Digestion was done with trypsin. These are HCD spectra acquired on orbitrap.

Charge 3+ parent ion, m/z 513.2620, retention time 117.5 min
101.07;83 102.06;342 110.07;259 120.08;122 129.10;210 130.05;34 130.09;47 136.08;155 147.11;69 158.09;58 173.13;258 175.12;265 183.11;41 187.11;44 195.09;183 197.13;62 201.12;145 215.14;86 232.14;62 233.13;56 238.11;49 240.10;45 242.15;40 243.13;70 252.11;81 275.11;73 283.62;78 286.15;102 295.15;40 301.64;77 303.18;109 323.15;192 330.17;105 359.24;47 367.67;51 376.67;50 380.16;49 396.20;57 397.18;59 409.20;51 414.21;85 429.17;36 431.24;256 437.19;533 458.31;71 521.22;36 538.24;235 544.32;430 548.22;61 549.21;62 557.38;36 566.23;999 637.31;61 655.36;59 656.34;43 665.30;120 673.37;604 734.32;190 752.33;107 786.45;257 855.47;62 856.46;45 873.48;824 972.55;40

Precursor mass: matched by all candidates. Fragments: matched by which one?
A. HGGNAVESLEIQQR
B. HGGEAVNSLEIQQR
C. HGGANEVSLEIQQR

C
Matched ions (b and y): 13 for A, 12 for B and 17 for C.

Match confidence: near certain, 99%
Fragment annotation: 101.07 = imm(Q), 102.06 = imm(E), 110.07 = imm(H), 158.09 = y1-NH3, 173.13 = internal SL-CO, 175.12 = y1, 183.11 = internal SL-H2O, 187.11 = internal VS, 195.09 = b2, 201.12 = internal SL, 215.14 = internal LE-CO, 242.15 = internal IQ, 243.13 = internal LE, 252.11 = b3, 275.11 = b6-NH3^2+, 283.62 = b6^2+, 286.15 = y2-NH3, 295.15 = a4, 303.18 = y2, 323.15 = b4, 330.17 = internal SLE, 367.67 = b8-H2O^2+, 376.67 = b8^2+, 409.20 = a5, 414.21 = y3-NH3, 431.24 = y3, 437.19 = b5, 538.24 = a6, 544.32 = y4, 548.22 = b6-H2O, 549.21 = b6-NH3, 566.23 = b6, 637.31 = a7, 655.36 = y5-H2O, 656.34 = y5-NH3, 665.30 = b7, 673.37 = y5, 734.32 = b8-H2O, 752.33 = b8, 786.45 = y6, 855.47 = y7-H2O, 873.48 = y7, 972.55 = y8